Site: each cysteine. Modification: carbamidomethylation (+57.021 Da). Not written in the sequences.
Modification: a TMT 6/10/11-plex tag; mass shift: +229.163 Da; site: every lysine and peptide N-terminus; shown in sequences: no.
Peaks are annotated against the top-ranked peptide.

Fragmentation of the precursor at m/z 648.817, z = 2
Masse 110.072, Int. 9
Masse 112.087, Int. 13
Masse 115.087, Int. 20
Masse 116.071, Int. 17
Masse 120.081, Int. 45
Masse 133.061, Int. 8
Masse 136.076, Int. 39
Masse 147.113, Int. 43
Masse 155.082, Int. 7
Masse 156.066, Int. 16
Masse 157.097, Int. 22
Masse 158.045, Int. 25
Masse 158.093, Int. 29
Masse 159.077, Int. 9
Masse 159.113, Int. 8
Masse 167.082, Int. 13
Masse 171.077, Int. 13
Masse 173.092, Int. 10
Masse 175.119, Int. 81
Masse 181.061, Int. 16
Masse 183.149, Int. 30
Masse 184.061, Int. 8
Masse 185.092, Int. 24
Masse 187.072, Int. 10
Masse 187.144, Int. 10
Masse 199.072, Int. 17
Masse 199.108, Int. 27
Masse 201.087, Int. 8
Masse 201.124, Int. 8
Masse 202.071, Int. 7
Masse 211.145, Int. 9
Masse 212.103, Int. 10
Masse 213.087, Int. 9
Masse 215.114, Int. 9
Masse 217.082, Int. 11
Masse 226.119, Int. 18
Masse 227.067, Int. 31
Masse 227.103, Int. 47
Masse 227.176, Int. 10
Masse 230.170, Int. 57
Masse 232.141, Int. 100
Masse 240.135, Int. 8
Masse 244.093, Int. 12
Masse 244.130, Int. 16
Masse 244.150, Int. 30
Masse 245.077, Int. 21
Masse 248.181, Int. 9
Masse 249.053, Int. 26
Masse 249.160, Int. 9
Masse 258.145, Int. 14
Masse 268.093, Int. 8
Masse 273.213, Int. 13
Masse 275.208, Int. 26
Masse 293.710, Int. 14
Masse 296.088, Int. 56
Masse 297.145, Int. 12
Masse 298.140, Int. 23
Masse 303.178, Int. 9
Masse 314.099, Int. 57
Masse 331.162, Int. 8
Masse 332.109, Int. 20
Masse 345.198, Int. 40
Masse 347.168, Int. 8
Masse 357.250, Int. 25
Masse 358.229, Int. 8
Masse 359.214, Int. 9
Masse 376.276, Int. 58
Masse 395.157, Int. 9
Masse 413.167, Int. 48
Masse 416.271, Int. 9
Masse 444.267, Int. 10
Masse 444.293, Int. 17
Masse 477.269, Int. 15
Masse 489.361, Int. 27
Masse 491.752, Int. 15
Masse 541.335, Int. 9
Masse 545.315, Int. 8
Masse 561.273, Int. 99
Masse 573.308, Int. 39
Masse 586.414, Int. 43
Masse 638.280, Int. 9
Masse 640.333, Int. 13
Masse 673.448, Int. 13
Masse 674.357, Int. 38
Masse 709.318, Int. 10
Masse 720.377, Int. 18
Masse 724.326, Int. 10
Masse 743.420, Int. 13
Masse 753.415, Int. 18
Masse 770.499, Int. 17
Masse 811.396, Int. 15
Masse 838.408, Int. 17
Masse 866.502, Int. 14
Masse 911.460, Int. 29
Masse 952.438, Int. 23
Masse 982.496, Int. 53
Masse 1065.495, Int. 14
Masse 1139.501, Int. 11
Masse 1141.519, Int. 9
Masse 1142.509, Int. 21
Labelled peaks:
  112.087 immonium R-NH3
  120.081 immonium F
  158.093 y1-NH3
  175.119 y1
  215.114 y2-NH3
  230.170 whole tag
  232.141 y2
  345.198 b1
  347.168 y3
  416.271 a2
  444.267 b2
  545.315 a3
  573.308 b3
  720.377 b4
  724.326 y6
  952.438 y8
  1065.495 b7
Best candidate: DVEFTEDGR (confidence 0.99)
Calculated monoisotopic mass: 1295.6196 Da
Intensity explained: 24%
Cleavages seen: 7 of 8
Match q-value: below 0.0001
Protein's organism: Drosophila melanogaster
Observed mass: 1295.619 Da

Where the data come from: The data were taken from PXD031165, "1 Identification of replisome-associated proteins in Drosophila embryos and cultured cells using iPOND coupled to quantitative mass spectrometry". The sample was obtained from Drosophila melanogaster. The sample: extract: iPOND streptavidin pull-down of EdU-labelled nascent chromatin; multiplexed conditions: EdU pulse and thymidine chase replicates. enzyme=trypsin. Fragmentation technique: HCD.